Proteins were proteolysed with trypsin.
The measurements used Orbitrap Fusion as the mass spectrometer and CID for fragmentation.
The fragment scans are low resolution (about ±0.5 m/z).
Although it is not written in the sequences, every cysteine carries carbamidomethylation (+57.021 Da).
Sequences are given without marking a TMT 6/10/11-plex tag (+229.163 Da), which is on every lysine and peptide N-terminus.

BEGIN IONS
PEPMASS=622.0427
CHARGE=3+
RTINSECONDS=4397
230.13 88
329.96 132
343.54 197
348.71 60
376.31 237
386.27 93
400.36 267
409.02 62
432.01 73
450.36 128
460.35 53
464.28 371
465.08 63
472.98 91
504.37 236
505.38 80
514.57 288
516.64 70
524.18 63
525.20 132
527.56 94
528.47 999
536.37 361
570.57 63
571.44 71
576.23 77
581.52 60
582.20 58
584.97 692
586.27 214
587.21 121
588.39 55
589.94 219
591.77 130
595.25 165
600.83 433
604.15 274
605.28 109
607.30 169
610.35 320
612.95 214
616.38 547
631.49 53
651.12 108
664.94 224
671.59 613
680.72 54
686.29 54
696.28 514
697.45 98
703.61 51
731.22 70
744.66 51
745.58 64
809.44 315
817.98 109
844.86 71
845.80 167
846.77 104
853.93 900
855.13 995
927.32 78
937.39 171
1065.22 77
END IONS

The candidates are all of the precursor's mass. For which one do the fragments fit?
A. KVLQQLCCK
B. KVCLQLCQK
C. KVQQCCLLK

Answer: A

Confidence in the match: near certain
Labelled peaks: 348.71 y(3)++, 376.31 y(1), 400.36 b(3)++, 464.28 b(4)++, 528.47 b(5)++, 536.37 y(2), 584.97 b(6)++, 589.94 y(7)++, 616.38 precursor-H2O+++, 664.94 b(7)++, 696.28 y(3), 697.45 y(3) isotope, 809.44 y(4), 937.39 y(5)